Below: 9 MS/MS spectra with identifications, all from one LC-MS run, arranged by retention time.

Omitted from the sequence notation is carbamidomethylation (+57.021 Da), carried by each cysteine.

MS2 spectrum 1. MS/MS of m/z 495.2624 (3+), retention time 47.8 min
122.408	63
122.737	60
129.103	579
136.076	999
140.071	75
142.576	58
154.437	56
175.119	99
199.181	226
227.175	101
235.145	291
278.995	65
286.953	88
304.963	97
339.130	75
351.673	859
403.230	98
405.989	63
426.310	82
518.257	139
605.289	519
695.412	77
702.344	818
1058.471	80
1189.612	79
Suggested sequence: ILKAPDGSPSDVER (confidence 0.99)
Calculated mass: 1482.7678 Da
Mass error: -1.6 ppm
Matched intensity: 54%
Bond coverage: 8 of 13
Assignments: 175.119 is y1, 199.181 is a2, 227.175 is b2, 351.673 is y6^2+, 403.230 is y3, 426.310 is b4, 518.257 is y4, 605.289 is y5, 695.412 is b7, 702.344 is y6, 1058.471 is y10

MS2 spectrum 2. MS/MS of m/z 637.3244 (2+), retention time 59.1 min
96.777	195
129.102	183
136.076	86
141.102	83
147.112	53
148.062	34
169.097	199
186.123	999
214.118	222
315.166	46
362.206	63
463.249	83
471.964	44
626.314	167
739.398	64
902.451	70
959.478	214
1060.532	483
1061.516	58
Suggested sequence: NVTGYLYTNTK (confidence 0.99)
Calculated mass: 1272.6350 Da
Mass error: -0.6 ppm
Matched intensity: 82%
Bond coverage: 8 of 10
Assignments: 129.102 is y1-18, 136.076 is imm(Y), 147.112 is y1, 186.123 is a2, 214.118 is b2, 315.166 is b3, 362.206 is y3, 463.249 is y4, 626.314 is y5, 739.398 is y6, 902.451 is y7, 959.478 is y8, 1060.532 is y9

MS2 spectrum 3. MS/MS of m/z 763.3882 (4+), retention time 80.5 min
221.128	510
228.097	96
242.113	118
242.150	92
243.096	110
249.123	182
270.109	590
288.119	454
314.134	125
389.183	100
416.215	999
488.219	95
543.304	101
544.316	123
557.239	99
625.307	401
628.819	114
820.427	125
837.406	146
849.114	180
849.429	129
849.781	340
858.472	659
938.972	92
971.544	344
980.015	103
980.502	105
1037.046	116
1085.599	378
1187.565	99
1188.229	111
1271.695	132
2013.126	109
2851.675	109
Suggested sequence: DATFASGTLDLSAKENSASVNLSNLKPGDK (confidence 0.90)
Calculated mass: 3049.5204 Da
Mass error: +1.1 ppm
Matched intensity: 64%
Bond coverage: 9 of 29
Assignments: 221.128 is TF-28 internal, 249.123 is TF internal, 270.109 is b3-18, 288.119 is b3, 416.215 is y4, 488.219 is b5-18, 543.304 is y10^2+, 544.316 is y5, 849.114 is y25^3+, 858.472 is y8, 971.544 is y9, 980.015 is y19^2+, 1085.599 is y10, 1271.695 is y12

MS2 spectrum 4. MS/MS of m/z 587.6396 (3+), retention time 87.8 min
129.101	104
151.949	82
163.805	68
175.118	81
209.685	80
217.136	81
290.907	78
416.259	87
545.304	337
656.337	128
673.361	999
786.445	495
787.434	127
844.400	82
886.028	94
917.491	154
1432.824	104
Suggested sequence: ENKDIMLMIQEQIR (confidence 0.90)
Calculated mass: 1759.8961 Da
Mass error: +0.5 ppm
Matched intensity: 72%
Bond coverage: 6 of 13
Assignments: 175.118 is y1, 416.259 is y3, 545.304 is y4, 656.337 is y5-17, 673.361 is y5, 786.445 is y6, 917.491 is y7

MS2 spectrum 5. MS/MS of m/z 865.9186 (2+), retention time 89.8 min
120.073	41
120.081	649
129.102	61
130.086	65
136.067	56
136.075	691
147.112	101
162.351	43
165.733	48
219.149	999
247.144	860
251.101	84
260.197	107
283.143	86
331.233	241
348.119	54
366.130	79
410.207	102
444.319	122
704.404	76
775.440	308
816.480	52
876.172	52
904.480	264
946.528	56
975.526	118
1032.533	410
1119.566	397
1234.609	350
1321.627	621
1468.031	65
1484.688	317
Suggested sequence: VFYSDSGAEAMEIALK (confidence 0.99)
Calculated mass: 1729.8233 Da
Mass error: -0.4 ppm
Matched intensity: 93%
Bond coverage: 13 of 15
Assignments: 120.081 is imm(F), 129.102 is y1-18, 130.086 is y1-17, 136.075 is imm(Y), 147.112 is y1, 219.149 is a2, 247.144 is b2, 251.101 is YS internal, 260.197 is y2, 331.233 is y3, 348.119 is YSD-18 internal, 366.130 is YSD internal, 410.207 is b3, 444.319 is y4, 704.404 is y6, 775.440 is y7, 904.480 is y8, 975.526 is y9, 1032.533 is y10, 1119.566 is y11, 1234.609 is y12, 1321.627 is y13, 1484.688 is y14

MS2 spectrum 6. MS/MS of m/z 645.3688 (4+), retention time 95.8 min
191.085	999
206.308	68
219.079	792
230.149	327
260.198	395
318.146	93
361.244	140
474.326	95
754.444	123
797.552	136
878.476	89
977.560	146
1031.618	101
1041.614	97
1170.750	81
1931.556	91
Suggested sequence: SMVAQVEHTIVITKDEPIILTKL (confidence 0.90)
Calculated mass: 2577.4452 Da
Mass error: +0.4 ppm
Matched intensity: 87%
Bond coverage: 8 of 22
Assignments: 191.085 is a2, 219.079 is b2, 230.149 is TK internal, 260.198 is y2, 318.146 is b3, 361.244 is y3, 474.326 is y4, 754.444 is y20^3+, 797.552 is y7, 1031.618 is y18^2+, 1041.614 is y9

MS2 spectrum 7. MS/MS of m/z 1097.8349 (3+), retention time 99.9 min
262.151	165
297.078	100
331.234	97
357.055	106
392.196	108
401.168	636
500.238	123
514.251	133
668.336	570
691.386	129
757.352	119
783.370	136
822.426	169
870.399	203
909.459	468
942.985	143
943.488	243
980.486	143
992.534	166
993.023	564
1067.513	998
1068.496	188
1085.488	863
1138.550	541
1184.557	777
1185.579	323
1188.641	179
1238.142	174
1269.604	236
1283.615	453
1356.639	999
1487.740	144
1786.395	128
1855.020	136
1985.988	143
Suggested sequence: LDGDIVEDAKFEGEGCSISMASASMMTQAIK (confidence 0.90)
Calculated mass: 3290.4815 Da
Mass error: +0.4 ppm
Matched intensity: 45%
Bond coverage: 11 of 30
Assignments: 331.234 is y3, 401.168 is b4, 514.251 is b5, 691.386 is y6, 822.426 is y7, 909.459 is y8, 980.486 is y9, 1067.513 is y10, 1138.550 is y11, 1185.579 is b11-18, 1269.604 is y12, 1356.639 is y13

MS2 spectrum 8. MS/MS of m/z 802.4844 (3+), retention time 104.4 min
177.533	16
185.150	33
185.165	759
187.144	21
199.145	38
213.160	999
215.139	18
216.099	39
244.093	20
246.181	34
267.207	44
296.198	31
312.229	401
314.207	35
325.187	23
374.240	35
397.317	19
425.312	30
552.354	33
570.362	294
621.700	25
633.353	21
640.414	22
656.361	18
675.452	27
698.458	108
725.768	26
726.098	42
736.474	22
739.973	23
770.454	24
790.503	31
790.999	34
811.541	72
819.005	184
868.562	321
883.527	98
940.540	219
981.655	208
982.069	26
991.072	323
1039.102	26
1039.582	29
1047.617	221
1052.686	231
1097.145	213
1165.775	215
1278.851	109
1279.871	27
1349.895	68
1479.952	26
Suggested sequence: IVVLTNEGTEALLALGIKPVGAVK (confidence 0.99)
Calculated mass: 2404.4305 Da
Mass error: +0.4 ppm
Matched intensity: 93%
Bond coverage: 19 of 23
Assignments: 185.165 is a2, 187.144 is LT-28 internal, 199.145 is VV internal, 213.160 is b2, 215.139 is LT internal, 216.099 is TN internal, 244.093 is NE internal, 246.181 is y2, 296.198 is VLT-18 internal, 312.229 is b3, 314.207 is VLT internal, 325.187 is PVGA internal, 374.240 is y4, 397.317 is a4, 425.312 is b4, 570.362 is y6, 675.452 is y14^2+, 698.458 is y7, 739.973 is y15^2+, 790.503 is y16^2+, 790.999 is y16^2+ isotope, 811.541 is y8, 819.005 is y17^2+, 868.562 is y9, 883.527 is y18^2+, 940.540 is y19^2+, 981.655 is y10, 982.069 is y20-18^2+, 991.072 is y20^2+, 1039.102 is y21-17^2+, 1047.617 is y21^2+, 1052.686 is y11, 1097.145 is y22^2+, 1165.775 is y12, 1278.851 is y13, 1349.895 is y14

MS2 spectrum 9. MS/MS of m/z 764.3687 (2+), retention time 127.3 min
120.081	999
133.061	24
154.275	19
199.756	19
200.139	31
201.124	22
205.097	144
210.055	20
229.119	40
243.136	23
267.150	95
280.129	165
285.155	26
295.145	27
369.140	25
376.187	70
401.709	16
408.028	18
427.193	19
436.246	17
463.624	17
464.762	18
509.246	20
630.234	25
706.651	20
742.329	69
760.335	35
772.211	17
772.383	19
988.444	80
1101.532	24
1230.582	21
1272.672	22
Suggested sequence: ESSTAGNILDLFFGG (confidence 0.90)
Calculated mass: 1526.7253 Da
Mass error: -1.6 ppm
Matched intensity: 67%
Bond coverage: 5 of 14
Assignments: 120.081 is imm(F), 133.061 is y2, 280.129 is y3, 285.155 is GNI internal, 427.193 is y4, 630.234 is b7-17, 742.329 is b8-18, 760.335 is b8, 988.444 is b10, 1101.532 is b11, 1230.582 is b12-18

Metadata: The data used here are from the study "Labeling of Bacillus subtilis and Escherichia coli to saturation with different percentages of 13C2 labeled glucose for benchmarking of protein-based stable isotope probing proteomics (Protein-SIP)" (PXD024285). Species listed for the study: Escherichia coli and Bacillus subtilis subsp. subtilis 6051-HGW. Sample conditions: strain: ATCC 6051; material: cells; medium: Bacillus minimal medium with glucose; treatment: glucose-2-13C labeling; dose: 0% 13C2 glucose (natural abundance). The proteins underwent trypsin digestion. Run on Q Exactive Plus, fragmented with HCD.